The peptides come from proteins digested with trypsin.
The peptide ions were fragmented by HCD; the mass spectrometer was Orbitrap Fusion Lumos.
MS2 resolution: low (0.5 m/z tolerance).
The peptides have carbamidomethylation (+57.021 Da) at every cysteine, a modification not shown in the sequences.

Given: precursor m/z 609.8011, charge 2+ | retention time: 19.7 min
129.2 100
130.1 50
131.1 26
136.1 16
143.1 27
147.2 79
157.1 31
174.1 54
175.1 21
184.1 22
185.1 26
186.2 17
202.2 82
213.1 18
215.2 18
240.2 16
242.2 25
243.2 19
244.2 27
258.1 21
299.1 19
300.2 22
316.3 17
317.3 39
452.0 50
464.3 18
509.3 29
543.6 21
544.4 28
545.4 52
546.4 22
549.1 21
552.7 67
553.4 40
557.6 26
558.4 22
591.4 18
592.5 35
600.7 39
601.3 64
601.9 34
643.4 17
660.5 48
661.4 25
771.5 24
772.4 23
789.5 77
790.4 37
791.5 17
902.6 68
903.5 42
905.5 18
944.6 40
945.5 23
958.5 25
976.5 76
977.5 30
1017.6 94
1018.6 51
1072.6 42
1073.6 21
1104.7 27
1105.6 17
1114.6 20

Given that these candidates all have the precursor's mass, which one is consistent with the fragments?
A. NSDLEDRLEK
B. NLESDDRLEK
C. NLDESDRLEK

A

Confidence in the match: 99%
Peak identities:
mz,ion
129.2,y1-H2O+
1017.6,y8+
202.2,b2+
147.2,y1+
789.5,y6+
902.6,y7+
174.1,a2+
545.4,y4+
1018.6,y8+ iso1
452.0,y7++
660.5,y5+
903.5,y7+ iso1
1072.6,b9+
600.7,prec-H2O++
317.3,b3+
790.4,y6+ iso1
509.3,y8++
1104.7,y9+
185.1,b2-NH3+
661.4,y5+ iso1
771.5,y6-H2O+
300.2,b3-NH3+
184.1,b2-H2O+
546.4,y4+ iso1
258.1,y2-H2O+
1073.6,b9+ iso1
299.1,b3-H2O+
643.4,y5-NH3+
1105.6,y9+ iso1